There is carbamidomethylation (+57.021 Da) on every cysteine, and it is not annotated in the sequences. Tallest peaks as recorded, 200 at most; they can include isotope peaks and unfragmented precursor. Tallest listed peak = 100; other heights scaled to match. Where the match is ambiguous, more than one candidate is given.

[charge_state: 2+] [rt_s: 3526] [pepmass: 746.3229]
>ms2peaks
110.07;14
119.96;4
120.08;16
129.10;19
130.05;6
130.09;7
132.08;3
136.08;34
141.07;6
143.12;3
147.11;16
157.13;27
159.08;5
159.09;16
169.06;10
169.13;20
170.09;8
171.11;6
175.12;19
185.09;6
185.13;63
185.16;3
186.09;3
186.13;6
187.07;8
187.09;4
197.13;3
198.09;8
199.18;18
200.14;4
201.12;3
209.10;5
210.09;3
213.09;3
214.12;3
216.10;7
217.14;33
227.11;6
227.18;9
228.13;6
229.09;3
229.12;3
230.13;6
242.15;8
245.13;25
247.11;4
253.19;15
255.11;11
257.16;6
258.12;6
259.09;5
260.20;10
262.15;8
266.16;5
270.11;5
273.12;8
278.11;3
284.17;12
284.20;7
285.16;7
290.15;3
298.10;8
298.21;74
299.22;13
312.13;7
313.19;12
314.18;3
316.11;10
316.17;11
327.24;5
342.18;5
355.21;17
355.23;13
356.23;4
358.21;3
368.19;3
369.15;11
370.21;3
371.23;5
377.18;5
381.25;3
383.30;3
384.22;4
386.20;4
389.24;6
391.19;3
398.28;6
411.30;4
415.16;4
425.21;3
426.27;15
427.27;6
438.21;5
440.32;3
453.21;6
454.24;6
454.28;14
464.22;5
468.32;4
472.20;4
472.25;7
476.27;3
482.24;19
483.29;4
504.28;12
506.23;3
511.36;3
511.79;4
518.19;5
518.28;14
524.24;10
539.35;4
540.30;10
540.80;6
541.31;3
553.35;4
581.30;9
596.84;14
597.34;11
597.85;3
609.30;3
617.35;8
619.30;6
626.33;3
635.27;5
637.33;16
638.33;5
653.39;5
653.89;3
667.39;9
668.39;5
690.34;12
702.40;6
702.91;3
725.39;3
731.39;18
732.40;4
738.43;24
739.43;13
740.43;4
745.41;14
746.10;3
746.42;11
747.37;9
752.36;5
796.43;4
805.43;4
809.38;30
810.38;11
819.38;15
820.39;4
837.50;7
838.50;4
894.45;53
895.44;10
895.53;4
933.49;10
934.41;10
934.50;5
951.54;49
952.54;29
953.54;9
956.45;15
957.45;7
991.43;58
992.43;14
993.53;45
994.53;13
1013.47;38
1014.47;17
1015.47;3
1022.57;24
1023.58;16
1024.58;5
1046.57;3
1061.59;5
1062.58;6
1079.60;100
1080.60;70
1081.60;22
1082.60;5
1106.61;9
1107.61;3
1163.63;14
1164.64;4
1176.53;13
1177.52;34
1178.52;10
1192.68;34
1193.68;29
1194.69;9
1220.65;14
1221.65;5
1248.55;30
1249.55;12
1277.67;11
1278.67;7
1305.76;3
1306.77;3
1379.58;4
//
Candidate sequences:
- EGEYGFGDIAYDR - 99%
PTMs: none
Formula: C66H90N16O24
Calculated monoisotopic mass: 1490.6314 Da
Error: -0.1 ppm
Explained intensity: 14%
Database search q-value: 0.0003
Observed mass: 1490.631 Da
Fragment matches: y9 (1013.47), imm. Y (136.08), y7 (809.38), y1 (175.12), y9 M+1 (1014.47), y5 (637.33), imm. F (120.08), y8 (956.45), y10 (1176.53), y7 M+1 (810.38), y4 (524.24), b2-H2O (169.06), b3 (316.11), y2-NH3 (273.12), b2 (187.07), b3-H2O (298.10), y8 M+1 (957.45), y3 (453.21), b5-H2O (518.19), a2 (159.08), y5 M+1 (638.33), y6 (752.36), y9 M+2 (1015.47), y2 (290.15)
Further peaks fit a co-eluting peptide: ALIIGAGGVANVVAHK, charge 2, m/z 745.45; its peaks: y1 (147.11), b2 (185.13), y2 (284.17), b3 (298.21), y3 (355.21), b4 (411.30), y4 (454.28), b5 (468.32), b6 (539.35), y6 (667.39), y7 (738.43), y10 (951.54), y11 (1022.57), y12 (1079.60), y13 (1192.68), y14 (1305.76)

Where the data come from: Digestion: trypsin. Setup: Orbitrap Exploris 480, HCD.